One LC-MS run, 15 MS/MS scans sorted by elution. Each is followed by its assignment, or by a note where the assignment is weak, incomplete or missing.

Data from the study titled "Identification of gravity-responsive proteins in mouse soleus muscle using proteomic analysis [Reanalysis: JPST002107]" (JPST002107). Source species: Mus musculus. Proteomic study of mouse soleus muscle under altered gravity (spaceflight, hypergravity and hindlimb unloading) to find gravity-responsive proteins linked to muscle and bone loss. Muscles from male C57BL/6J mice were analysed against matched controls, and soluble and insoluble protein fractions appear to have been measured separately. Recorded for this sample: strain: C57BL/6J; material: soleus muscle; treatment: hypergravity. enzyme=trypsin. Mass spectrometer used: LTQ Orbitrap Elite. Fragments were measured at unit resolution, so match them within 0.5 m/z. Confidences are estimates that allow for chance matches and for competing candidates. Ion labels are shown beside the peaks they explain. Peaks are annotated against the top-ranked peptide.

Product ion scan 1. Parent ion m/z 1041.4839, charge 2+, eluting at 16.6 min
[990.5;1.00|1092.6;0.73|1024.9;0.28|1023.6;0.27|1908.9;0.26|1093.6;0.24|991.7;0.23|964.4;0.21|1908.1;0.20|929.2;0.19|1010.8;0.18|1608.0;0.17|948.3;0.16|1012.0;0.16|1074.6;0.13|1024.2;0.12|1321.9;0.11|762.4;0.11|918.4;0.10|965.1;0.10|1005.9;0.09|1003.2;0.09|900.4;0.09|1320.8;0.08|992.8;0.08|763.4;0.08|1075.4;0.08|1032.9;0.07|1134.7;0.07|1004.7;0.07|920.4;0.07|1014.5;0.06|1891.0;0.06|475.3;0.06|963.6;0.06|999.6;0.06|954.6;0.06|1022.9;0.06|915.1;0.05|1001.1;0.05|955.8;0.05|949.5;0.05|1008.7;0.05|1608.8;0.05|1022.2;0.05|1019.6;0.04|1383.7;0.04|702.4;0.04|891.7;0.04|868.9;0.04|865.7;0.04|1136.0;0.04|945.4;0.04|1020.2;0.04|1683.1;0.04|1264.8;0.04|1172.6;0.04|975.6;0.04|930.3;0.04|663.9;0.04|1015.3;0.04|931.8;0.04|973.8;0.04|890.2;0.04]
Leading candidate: unassigned
Precursor neutral mass: 2080.953 Da

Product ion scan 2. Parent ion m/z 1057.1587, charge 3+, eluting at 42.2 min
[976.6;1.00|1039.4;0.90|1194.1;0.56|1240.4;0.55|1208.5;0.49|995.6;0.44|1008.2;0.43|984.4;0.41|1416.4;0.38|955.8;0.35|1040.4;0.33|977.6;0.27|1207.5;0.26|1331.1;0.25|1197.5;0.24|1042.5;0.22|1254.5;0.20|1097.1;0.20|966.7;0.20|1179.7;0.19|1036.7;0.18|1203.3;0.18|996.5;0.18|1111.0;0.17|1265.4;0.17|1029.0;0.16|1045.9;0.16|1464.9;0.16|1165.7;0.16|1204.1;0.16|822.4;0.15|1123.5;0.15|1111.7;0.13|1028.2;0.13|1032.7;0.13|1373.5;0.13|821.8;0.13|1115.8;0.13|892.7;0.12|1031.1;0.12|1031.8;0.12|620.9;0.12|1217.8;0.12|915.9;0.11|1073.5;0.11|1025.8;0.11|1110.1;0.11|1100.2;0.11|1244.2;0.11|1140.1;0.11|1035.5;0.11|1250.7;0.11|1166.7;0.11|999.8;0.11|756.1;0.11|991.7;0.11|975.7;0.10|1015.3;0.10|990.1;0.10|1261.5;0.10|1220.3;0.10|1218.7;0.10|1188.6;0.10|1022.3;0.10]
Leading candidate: no confident match
Precursor neutral mass: 3168.454 Da

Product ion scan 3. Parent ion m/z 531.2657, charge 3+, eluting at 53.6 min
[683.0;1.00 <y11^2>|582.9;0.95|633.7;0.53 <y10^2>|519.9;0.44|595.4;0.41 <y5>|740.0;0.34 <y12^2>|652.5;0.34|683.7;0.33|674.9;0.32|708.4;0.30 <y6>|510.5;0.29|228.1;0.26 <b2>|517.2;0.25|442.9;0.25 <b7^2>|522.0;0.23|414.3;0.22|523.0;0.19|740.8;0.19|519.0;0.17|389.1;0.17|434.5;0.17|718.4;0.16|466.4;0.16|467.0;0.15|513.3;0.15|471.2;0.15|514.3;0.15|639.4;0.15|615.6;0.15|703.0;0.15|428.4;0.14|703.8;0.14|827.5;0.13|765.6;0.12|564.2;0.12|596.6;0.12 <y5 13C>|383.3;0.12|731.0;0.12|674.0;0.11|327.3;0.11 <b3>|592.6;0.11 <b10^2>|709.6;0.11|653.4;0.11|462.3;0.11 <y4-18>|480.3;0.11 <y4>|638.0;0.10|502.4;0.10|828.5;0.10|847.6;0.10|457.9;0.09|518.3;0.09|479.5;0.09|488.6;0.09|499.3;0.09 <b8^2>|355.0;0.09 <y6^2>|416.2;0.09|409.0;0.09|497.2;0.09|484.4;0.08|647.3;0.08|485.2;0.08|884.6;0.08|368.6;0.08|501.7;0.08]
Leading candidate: LNVK[Carbamidomethyl]NEELDAMMK (long shot, 30%); else LNVKNEE[Carbamidomethyl]LDAMMK (long shot, 20%); else LNVKNE[Carbamidomethyl]ELDAMMK (long shot, 15%)
Too few site-determining ions to place the modification firmly.
Precursor neutral mass: 1590.775 Da

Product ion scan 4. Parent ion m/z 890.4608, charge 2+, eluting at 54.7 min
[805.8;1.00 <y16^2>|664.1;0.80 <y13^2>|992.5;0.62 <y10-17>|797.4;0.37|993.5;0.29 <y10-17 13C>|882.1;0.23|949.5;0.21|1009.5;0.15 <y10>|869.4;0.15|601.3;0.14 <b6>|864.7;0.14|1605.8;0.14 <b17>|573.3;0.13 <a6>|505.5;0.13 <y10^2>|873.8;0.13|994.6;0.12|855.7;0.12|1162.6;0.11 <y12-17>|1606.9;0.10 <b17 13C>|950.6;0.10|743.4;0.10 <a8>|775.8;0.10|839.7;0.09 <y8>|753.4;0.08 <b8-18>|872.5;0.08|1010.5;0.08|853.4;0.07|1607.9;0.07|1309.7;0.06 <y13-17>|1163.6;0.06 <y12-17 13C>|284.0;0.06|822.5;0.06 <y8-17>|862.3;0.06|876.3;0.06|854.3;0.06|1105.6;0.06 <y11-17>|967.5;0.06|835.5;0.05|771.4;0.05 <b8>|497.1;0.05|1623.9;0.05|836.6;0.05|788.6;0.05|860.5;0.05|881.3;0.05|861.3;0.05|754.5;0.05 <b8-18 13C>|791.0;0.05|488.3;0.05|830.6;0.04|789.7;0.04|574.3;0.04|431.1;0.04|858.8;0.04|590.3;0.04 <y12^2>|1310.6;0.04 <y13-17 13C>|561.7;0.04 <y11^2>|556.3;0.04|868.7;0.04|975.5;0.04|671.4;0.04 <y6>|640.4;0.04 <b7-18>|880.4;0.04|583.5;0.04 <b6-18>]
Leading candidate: GLPGEFGLP[Oxidation]GPAGPRGER (likely, 70%)
Precursor neutral mass: 1778.907 Da

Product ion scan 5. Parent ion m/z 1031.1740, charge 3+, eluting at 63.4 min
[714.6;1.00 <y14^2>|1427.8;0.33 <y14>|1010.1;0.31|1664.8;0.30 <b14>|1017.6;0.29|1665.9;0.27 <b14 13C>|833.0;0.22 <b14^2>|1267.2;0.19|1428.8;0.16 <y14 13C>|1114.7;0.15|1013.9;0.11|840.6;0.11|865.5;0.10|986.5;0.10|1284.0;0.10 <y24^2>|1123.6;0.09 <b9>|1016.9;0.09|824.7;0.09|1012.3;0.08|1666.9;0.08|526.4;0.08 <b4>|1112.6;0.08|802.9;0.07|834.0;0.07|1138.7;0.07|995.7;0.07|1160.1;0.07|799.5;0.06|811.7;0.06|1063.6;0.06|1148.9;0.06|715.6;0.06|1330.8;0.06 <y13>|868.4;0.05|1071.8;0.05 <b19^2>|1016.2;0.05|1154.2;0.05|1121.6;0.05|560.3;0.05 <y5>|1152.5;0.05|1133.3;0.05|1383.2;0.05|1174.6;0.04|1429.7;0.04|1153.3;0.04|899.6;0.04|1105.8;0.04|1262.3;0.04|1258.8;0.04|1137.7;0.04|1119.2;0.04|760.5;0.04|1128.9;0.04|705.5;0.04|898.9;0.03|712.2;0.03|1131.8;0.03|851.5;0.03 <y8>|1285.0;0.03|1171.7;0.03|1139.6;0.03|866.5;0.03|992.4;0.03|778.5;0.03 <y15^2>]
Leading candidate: HFIQPQN[Deamidated]PC[Carbamidomethyl]GSRLQPPGPEVSGFPSQTK (toss-up, 40%); else HFIQPQ[Deamidated]NPC[Carbamidomethyl]GSRLQPPGPEVSGFPSQTK (long shot, 25%); else HFIQPQNPC[Carbamidomethyl]GSR[Deamidated]LQPPGPEVSGFPSQTK (long shot, 10%); else HFIQPQNPC[Carbamidomethyl]GSRLQ[Deamidated]PPGPEVSGFPSQTK (long shot, 5%)
Too few site-determining ions to place the modification firmly.
Precursor neutral mass: 3090.500 Da

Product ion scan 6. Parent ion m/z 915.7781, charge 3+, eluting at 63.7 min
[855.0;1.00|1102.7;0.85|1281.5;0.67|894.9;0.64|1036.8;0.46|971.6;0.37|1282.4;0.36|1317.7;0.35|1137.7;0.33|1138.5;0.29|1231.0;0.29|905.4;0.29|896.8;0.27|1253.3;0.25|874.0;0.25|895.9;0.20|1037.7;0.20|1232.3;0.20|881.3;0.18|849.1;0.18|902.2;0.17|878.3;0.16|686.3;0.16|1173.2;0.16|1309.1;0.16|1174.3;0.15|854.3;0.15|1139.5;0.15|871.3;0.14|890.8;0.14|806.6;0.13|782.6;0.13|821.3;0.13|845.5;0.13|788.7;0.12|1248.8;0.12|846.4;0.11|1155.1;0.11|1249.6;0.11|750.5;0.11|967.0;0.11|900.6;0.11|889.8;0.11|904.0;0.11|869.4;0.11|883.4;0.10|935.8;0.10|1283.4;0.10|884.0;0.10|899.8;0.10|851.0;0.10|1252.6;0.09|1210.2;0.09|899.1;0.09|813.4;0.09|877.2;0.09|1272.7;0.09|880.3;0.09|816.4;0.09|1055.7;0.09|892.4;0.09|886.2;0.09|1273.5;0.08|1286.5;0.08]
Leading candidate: unassigned
Precursor neutral mass: 2744.312 Da

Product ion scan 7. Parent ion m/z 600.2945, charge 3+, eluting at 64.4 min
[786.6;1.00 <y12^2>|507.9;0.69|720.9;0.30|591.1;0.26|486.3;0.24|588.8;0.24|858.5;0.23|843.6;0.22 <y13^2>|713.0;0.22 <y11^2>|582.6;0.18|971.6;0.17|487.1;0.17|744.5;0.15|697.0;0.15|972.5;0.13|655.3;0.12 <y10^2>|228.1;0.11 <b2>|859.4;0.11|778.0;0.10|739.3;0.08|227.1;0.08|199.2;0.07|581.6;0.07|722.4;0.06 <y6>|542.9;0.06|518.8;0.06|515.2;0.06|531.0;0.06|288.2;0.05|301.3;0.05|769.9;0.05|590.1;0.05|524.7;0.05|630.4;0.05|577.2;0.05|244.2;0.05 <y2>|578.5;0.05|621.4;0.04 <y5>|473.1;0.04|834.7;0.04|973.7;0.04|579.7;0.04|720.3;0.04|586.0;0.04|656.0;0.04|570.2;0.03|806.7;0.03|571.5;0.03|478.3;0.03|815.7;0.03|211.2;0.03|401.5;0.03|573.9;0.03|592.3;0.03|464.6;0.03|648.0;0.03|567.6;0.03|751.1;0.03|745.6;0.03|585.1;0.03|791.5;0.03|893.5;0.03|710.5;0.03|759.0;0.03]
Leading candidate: LNFDLC[Carbamidomethyl]K[Carbamidomethyl]ETTFEPK (toss-up, 50%); else LNFDLC[Carbamidomethyl]KE[Carbamidomethyl]TTFEPK (long shot, 25%)
Too few site-determining ions to place the modification firmly.
Precursor neutral mass: 1797.862 Da

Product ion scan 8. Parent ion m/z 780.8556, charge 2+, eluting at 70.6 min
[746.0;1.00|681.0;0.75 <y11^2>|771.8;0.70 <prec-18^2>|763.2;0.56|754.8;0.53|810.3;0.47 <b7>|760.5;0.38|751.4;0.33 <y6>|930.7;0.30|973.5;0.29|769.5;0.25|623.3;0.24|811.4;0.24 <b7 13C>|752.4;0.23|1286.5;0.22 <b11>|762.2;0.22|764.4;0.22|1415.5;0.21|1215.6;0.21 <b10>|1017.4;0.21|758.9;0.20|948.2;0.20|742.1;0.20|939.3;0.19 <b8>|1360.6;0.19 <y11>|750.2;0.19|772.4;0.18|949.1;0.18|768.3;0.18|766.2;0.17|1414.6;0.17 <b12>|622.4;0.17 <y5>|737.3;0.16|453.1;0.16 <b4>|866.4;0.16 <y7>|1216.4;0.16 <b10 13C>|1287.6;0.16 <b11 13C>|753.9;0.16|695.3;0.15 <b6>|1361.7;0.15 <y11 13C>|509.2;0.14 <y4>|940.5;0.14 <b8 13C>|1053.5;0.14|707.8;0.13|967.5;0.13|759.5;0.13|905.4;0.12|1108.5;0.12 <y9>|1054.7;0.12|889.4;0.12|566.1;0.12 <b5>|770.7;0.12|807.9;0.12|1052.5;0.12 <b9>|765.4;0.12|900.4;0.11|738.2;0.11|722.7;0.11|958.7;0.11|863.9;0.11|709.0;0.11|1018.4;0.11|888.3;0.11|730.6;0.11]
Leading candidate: SIDDLEDELYAQK + a sodium ion in place of a proton (+21.982 Da) (site open) (very likely, 90%)
Precursor neutral mass: 1559.697 Da

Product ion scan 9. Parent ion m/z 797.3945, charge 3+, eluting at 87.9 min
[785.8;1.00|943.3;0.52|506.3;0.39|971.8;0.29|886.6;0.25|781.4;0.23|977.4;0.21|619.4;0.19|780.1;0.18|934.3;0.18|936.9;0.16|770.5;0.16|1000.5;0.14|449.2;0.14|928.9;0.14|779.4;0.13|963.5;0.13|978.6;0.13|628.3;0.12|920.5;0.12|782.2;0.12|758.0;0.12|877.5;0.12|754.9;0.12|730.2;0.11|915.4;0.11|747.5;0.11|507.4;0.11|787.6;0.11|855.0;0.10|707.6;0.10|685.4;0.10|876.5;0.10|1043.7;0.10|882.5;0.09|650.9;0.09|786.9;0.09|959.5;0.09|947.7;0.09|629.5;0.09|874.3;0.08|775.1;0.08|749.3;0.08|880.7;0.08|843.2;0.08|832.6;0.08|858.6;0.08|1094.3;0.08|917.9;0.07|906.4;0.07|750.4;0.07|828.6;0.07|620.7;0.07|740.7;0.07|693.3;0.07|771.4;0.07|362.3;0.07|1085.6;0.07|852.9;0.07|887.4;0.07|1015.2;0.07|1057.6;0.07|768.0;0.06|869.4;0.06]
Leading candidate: no reliable match
Precursor neutral mass: 2389.162 Da

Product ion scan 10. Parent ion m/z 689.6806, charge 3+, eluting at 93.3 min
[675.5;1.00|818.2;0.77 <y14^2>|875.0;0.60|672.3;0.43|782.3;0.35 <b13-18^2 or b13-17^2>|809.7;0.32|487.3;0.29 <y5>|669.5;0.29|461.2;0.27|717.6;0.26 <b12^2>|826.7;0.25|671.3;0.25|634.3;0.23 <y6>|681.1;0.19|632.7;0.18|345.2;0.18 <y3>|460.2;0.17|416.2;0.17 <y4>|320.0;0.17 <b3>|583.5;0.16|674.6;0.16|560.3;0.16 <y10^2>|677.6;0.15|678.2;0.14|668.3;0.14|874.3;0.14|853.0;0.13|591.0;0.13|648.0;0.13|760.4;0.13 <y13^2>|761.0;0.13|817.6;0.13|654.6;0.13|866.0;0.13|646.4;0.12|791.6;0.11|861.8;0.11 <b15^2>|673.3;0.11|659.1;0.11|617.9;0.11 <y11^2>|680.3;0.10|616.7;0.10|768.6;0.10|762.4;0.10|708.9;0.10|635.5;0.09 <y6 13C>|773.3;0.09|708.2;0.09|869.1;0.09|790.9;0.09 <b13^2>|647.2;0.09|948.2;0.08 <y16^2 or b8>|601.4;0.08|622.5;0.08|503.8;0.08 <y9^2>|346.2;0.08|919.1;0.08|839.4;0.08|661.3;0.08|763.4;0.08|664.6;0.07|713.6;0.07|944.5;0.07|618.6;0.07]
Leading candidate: DGFIDK[Carbamyl]NDLRDTFAALGR (very likely, 90%)
Molecular formula: C89H139N27O30
Calculated monoisotopic mass: 2066.0181 Da
Share of listed intensity explained: 29%
Bond coverage: 10 of 17
Precursor neutral mass: 2066.020 Da

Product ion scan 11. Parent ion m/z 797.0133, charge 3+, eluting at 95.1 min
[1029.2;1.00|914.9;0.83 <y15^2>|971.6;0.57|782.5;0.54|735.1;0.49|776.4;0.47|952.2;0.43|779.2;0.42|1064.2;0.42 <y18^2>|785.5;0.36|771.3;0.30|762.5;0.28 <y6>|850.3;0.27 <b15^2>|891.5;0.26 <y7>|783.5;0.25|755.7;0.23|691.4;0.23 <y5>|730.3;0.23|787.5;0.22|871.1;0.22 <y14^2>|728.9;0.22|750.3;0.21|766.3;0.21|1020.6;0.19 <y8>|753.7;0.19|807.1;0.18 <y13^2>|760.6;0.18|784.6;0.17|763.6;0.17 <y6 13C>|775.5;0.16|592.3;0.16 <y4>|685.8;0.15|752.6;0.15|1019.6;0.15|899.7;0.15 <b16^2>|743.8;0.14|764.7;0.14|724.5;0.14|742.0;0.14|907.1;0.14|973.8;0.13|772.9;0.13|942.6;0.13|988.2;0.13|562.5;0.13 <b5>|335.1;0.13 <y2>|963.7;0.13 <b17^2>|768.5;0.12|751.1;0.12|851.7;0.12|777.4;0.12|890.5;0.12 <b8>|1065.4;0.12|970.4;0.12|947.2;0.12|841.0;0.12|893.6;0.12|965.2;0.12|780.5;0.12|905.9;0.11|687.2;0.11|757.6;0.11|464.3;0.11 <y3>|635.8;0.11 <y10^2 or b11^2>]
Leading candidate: M[Oxidation]DADLSQLQTEVEEAVQEC[Carbamidomethyl]R with a sodium ion in place of a proton (+21.982 Da); the site is not settled (very likely, 90%)
Precursor neutral mass: 2388.018 Da

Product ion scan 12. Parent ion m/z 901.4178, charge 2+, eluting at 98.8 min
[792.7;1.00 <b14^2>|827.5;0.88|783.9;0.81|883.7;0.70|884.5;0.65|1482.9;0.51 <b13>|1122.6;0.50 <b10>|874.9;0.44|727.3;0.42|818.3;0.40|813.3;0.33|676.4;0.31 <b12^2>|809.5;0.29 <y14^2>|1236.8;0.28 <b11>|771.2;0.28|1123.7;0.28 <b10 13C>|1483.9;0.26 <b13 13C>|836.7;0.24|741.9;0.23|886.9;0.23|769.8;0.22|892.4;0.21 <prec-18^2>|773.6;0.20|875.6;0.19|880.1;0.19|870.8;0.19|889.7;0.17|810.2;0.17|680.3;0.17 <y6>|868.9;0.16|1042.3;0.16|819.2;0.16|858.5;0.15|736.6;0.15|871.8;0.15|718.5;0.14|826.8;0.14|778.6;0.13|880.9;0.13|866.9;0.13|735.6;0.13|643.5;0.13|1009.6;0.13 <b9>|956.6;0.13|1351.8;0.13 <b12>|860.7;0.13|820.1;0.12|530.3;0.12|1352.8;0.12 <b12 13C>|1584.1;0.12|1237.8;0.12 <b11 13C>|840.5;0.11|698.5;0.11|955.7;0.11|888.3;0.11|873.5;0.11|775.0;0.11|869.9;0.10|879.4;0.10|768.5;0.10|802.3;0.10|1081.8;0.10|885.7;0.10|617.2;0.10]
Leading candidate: AISDELDH[Carbamidomethyl]ALNDMTSI (long shot, 25%); else [Carbamidomethyl]-AISDELDHALNDMTSI (long shot, 10%); else AISDELD[Carbamidomethyl]HALNDMTSI (long shot, 10%); else AISD[Carbamidomethyl]ELDHALNDMTSI (long shot, 5%)
Too few site-determining ions to place the modification firmly.
Precursor neutral mass: 1800.821 Da

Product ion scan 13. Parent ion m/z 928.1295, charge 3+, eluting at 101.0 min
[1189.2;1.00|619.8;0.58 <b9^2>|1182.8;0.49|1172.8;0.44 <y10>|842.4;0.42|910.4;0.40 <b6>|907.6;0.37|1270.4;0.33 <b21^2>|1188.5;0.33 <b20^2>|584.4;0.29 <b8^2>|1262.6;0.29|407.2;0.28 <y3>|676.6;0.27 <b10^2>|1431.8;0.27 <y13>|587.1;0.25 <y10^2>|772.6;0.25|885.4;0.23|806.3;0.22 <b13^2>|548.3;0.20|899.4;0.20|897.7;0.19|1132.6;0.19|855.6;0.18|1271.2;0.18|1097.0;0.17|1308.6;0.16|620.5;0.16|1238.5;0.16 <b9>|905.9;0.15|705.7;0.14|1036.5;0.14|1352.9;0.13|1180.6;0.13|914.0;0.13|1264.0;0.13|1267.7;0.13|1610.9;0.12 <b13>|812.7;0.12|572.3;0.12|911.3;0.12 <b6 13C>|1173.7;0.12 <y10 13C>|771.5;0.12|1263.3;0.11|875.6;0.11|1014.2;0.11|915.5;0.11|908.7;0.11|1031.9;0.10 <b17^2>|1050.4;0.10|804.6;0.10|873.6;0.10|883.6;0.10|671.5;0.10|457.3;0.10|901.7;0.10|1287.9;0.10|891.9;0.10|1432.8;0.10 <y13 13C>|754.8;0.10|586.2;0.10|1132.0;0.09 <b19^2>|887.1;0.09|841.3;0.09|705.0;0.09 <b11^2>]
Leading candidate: [Carbamidomethyl]-YYRSPWEQAIGSDPELLEALYPK (toss-up, 60%)
Precursor neutral mass: 2781.367 Da

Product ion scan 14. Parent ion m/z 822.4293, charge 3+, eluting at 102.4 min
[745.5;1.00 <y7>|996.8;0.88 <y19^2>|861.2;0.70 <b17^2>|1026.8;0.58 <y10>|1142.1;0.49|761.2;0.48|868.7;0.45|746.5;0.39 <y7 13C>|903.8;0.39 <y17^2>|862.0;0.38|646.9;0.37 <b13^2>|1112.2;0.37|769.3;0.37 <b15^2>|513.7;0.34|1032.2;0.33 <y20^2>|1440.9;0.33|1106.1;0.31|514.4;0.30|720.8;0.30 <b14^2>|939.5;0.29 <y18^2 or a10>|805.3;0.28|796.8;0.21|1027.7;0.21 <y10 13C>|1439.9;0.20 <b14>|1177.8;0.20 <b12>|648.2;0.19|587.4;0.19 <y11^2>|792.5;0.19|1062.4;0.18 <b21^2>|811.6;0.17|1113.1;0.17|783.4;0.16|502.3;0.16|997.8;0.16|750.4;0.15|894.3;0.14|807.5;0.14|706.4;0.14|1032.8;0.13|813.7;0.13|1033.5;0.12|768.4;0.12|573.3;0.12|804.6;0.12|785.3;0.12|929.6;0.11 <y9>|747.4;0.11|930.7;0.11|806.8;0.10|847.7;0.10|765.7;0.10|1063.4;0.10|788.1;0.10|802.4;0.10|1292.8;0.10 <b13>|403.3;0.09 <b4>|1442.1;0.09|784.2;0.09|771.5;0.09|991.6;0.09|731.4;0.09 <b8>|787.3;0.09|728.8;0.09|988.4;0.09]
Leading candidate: IAAFADAAVDPIDFPLAPAYAVPK with a sodium ion in place of a proton (+21.982 Da); the site is not settled (toss-up, 40%)
Precursor neutral mass: 2464.266 Da

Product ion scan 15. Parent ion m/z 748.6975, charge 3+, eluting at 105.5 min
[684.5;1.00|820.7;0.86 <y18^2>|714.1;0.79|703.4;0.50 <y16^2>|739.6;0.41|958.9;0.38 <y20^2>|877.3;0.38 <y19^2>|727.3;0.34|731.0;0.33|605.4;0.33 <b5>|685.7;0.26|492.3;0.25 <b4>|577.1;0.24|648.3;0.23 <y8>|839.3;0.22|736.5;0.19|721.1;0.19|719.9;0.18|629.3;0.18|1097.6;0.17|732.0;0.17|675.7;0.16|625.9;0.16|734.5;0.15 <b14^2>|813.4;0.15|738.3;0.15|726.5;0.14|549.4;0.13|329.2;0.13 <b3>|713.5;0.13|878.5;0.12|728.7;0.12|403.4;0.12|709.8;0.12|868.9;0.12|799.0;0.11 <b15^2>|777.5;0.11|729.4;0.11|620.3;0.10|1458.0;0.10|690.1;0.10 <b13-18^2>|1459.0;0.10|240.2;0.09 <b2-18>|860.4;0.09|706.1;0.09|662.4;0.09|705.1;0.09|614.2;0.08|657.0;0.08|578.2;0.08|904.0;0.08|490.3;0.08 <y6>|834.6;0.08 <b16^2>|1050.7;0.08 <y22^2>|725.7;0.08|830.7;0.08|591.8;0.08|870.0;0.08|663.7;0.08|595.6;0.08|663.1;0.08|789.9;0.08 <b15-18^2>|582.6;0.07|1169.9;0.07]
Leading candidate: [Carbamyl]-TLAYLFSGAQTAEAEASSGGAAK (toss-up, 40%)
Precursor neutral mass: 2243.071 Da